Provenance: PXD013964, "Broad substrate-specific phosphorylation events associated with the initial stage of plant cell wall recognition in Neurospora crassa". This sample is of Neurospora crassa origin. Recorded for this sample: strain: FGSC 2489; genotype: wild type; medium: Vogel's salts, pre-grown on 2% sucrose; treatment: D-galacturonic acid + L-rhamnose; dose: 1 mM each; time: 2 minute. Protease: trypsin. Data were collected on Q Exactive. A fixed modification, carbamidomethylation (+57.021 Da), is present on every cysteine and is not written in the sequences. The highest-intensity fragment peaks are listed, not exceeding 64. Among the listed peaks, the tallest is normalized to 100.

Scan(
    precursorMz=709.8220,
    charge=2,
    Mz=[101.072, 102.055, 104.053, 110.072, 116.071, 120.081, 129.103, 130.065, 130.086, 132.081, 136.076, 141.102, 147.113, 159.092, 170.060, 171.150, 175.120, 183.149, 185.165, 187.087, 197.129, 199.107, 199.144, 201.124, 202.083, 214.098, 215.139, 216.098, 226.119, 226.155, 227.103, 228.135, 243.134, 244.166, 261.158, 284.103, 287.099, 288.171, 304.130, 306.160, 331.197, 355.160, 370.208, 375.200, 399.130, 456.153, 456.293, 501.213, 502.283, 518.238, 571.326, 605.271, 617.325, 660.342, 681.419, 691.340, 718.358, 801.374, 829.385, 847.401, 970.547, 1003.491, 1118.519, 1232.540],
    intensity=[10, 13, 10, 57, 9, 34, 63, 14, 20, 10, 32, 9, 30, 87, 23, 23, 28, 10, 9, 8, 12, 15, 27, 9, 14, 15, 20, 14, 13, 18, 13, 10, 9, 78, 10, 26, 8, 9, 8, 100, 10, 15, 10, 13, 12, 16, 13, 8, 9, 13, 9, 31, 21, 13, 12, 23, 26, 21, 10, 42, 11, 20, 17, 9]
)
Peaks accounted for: 175.120 is y1 +R | 306.160 is y2 +M | 518.238 is y4 +PD | 605.271 is y5 +S | 718.358 is y6 +I | 847.401 is y7 +E | 1003.491 is y9 +GV | 1118.519 is y10 +D | 501.213 is y4-NH3 | 829.385 is y7-H2O | 284.103 is b2-NH3 | 399.130 is b3-NH3 | 456.153 is b4-NH3 | 287.099 is int NDG | 102.055 is imm. E | 104.053 is imm. M | 159.092 is imm. W
Best hit: WNDGVEISPDMR (firm, 99%)
Formula: C60H91N17O21S
Precursor error: -0.1 ppm
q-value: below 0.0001
Protein's organism: Neurospora crassa
Observed mass: 1417.629 Da